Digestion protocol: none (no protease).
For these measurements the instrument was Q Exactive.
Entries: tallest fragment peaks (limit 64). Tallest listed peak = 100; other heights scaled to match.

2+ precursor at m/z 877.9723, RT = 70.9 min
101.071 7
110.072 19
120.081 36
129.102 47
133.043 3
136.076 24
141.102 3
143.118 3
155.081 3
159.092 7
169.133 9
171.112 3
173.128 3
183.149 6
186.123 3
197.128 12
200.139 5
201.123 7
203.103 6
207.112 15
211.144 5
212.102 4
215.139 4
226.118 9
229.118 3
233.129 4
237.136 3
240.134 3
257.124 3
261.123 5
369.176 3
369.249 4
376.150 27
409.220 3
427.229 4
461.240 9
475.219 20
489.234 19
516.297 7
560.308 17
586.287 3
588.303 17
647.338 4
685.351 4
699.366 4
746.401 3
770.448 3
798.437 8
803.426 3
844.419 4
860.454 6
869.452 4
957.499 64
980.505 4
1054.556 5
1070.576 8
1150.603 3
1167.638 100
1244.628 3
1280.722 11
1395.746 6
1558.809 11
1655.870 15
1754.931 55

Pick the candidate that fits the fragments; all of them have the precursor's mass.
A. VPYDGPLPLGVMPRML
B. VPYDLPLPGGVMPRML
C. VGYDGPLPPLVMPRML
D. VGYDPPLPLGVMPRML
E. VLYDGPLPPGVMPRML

Final answer: B, VPYDLPLPGGVMPRML.

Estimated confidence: 0.99
What each peak is: 516.297 -> y4, 647.338 -> y5, 746.401 -> y6, 803.426 -> y7, 860.454 -> y8, 957.499 -> y9, 1070.576 -> y10, 1167.638 -> y11, 1280.722 -> y12, 1395.746 -> y13, 1558.809 -> y14, 1655.870 -> y15, 197.128 -> b2, 475.219 -> b4, 588.303 -> b5, 685.351 -> b6, 798.437 -> b7, 1150.603 -> y11-17, 169.133 -> a2, 560.308 -> a5, 770.448 -> a7, 869.452 -> p-17(2+), 1754.931 -> p, 155.081 -> internal PG, 183.149 -> internal LP-28, 201.123 -> internal DL-28, 211.144 -> internal LP, 212.102 -> internal PGG, 229.118 -> internal DL, 233.129 -> internal PY-28, 261.123 -> internal PY, 376.150 -> internal PYD, 489.234 -> internal PYDL, 586.287 -> internal PYDLP, 699.366 -> internal PYDLPL, 136.076 -> Imm-Y